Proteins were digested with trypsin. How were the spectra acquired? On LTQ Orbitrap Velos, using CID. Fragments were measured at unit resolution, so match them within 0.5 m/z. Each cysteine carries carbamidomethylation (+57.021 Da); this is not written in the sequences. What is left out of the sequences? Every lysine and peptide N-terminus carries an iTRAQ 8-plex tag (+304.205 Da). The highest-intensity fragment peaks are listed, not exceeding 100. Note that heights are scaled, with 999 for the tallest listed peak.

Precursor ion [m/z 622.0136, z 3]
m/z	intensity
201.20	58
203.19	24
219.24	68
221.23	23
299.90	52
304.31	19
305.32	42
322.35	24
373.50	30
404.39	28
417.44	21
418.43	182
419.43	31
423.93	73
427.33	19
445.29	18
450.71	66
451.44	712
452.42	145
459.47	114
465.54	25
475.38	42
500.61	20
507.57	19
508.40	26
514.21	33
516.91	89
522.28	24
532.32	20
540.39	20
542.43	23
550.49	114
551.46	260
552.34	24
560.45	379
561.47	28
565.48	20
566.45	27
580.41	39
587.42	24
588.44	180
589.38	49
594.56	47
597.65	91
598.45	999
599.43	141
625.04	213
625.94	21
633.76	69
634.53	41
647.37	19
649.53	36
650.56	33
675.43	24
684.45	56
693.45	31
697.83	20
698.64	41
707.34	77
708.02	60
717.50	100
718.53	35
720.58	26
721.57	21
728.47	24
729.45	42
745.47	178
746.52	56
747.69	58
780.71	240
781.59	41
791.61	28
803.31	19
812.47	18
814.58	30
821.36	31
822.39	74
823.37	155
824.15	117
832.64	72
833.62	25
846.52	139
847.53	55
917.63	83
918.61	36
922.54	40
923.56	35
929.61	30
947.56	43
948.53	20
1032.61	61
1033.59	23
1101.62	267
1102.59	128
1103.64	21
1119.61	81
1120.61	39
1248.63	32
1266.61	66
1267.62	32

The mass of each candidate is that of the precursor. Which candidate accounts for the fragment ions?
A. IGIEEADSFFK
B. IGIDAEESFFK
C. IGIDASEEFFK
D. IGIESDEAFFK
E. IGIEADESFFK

Option A: IGIEEADSFFK. Matched b and y ions stand at 16 for A, 12 for B, 10 for C, 11 for D and 13 for E.

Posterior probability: 99%
Fragment ions:
598.45 → y(2)
451.44 → y(1)
560.45 → a(3) or b(8)^2
1101.62 → b(8)-H2O
551.46 → b(8)-H2O^2
625.04 → b(9)-H2O^2
418.43 → b(1)
588.44 → b(3)
745.47 → y(3)
452.42 → y(1) 13C
599.43 → y(2) 13C
846.52 → b(5)
1102.59 → b(8)-H2O 13C
459.47 → b(6)^2
717.50 → b(4)
516.91 → b(7)^2
917.63 → b(6)
1119.61 → b(8)
832.64 → y(4)
1266.61 → b(9)
1032.61 → b(7)
746.52 → y(3) 13C
847.53 → b(5) 13C
589.38 → b(3) 13C
947.56 → y(5)
475.38 → b(2)
580.41 → y(2)-H2O
1120.61 → b(8) 13C
918.61 → b(6) 13C
718.53 → b(4) 13C
1267.62 → b(9) 13C
419.43 → b(1) 13C
814.58 → y(4)-H2O
833.62 → y(4) 13C
728.47 → y(3)-NH3
1033.59 → b(7) 13C
948.53 → y(5) 13C